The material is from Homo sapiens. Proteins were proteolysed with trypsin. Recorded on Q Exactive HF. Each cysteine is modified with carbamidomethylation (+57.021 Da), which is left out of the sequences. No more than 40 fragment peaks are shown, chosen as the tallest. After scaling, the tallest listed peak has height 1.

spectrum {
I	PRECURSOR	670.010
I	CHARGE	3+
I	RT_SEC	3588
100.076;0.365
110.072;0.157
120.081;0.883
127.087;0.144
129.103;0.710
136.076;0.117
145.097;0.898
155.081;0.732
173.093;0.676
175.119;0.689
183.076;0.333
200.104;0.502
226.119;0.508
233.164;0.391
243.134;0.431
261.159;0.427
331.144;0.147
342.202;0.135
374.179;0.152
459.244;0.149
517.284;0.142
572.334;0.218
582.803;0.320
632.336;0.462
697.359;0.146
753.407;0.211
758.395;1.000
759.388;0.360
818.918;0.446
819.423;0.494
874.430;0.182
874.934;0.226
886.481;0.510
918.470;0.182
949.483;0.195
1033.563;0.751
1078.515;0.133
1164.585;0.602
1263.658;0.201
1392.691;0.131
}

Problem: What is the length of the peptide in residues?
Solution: 17 residues in total.

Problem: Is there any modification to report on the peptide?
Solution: No, nothing to report.

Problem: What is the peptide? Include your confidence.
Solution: ATAQMLEVMFKGEIFHR [99%]

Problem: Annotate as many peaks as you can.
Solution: 110.072 [imm. H]; 120.081 [imm. F]; 145.097 [a2]; 155.081 [b2-H2O]; 173.093 [b2]; 175.119 [y1]; 200.104 [int. AQ]; 226.119 [b3-H2O]; 233.164 [int. IF-CO]; 243.134 [int. LE]; 261.159 [int. IF]; 331.144 [int. AQM]; 342.202 [int. LEV]; 459.244 [y3]; 517.284 [y8²⁺]; 572.334 [y4]; 582.803 [y9²⁺]; 632.336 [y10²⁺]; 753.407 [y12²⁺]; 758.395 [y6]; 818.918 [y13²⁺]; 819.423 [y13²⁺ isotope]; 874.430 [y14-NH3²⁺]; 874.934 [y14-NH3²⁺ isotope]; 886.481 [y7]; 918.470 [y15²⁺]; 1033.563 [y8]; 1164.585 [y9]; 1263.658 [y10]; 1392.691 [y11]

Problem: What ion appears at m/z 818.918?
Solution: m/z 818.918 is due to y13²⁺, that is, the last 13 residues (MLEVMFKGEIFHR), charge 2+.

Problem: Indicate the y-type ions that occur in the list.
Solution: y1, y3, y4, y6, y7, y8, y9, y10, y11, y12, y13 and y15.

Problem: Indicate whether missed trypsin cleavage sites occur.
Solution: The enzyme failed to cut after K11, giving a count of 1.

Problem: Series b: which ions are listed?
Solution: b2.